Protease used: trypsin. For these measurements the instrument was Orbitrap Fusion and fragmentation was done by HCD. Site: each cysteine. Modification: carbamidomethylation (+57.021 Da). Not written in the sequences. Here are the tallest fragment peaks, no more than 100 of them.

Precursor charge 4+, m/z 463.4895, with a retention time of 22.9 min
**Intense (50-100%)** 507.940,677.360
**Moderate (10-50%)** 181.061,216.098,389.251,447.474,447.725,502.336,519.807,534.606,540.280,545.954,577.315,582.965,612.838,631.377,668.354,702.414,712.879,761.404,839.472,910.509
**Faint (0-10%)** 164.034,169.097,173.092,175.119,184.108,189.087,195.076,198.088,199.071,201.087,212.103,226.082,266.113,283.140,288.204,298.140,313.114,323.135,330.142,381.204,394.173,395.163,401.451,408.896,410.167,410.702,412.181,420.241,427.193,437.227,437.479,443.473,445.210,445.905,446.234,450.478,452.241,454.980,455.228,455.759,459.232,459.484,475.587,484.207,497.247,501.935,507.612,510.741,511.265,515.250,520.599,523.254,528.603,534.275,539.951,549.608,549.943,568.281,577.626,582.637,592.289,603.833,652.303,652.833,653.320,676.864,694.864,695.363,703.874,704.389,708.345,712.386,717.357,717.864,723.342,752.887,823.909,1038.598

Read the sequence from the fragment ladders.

The neutral mass calculated from the precursor m/z 463.4895 and charge 4+ is 1849.929 Da.

y series read C-terminus first; origin at water plus a proton (19.018):
y1 175.119: +156.101 = R
y2 288.204: +113.085 = L/I
y3 389.251: +101.047 = T
y4 502.336: +113.085 = L/I
y5 631.377: +129.041 = E
y6 702.414: +71.037 = A
y7 839.472: +137.058 = H
y8 910.509: +71.037 = A
y9 1038.598: +128.089 = K
Remainder from the last y ion to MH+: 812.34 = an unresolved gap

b series, reading in from the N-terminus, initial value a proton (1.007):
b2 216.098: +215.091 = perhaps N + T, or Q + S (order unknown)
b3 330.142: +114.044 = N
b4 427.193: +97.051 = P

From b 427.193, y 1038.598 and the neutral mass: 386.15 = an unresolved gap

These steps get as far as <gap 215.091>NP<gap 386.15>KAHAELTLR, leaving the gaps open. L is written for L/I.

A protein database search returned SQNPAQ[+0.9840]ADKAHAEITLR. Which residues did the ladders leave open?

215.091: SQ, 215.091 by calculation
386.15: AQ[+0.9840]AD, 386.144 by calculation
Peptide mass: 1849.928 Da (calculated).

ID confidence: 98%
Annotated peaks: int. PA 169.097, int. AQ[+0.9840]-CO 173.092, y(1) 175.119, int. NP-CO 184.108, b(2)-H2O 198.088, b(2)-NH3 199.071, int. AQ[+0.9840] 201.087, int. NP 212.103, b(2) 216.098, int. NPA 283.140, y(2) 288.204, int. PAQ[+0.9840] 298.140, b(3)-NH3 313.114, b(3) 330.142, y(14)++++ 381.204, y(3) 389.251, y(11)+++ 408.896, b(4)-NH3 410.167, int. NPAQ[+0.9840] 412.181, y(7)++ 420.241, b(4) 427.193, y(8)++ 455.759, precursor-NH3++++ 459.232, precursor-NH3++++ iso1 459.484, y(13)+++ 475.587, int. PAQ[+0.9840]AD 484.207, y(4) 502.336, y(14)+++ 507.940, y(9)++ 519.807, y(15)+++ 545.954, y(10)++ 577.315, y(11)-H2O++ 603.833, y(11)++ 612.838, y(5) 631.377, y(12)-H2O++ 668.354, y(12)++ 677.360, y(6) 702.414, y(13)-H2O++ 703.874, y(13)++ 712.879, b(14)-NH3++ 723.342, y(14)-NH3++ 752.887, y(14)++ 761.404, y(7) 839.472, y(8) 910.509, y(9) 1038.598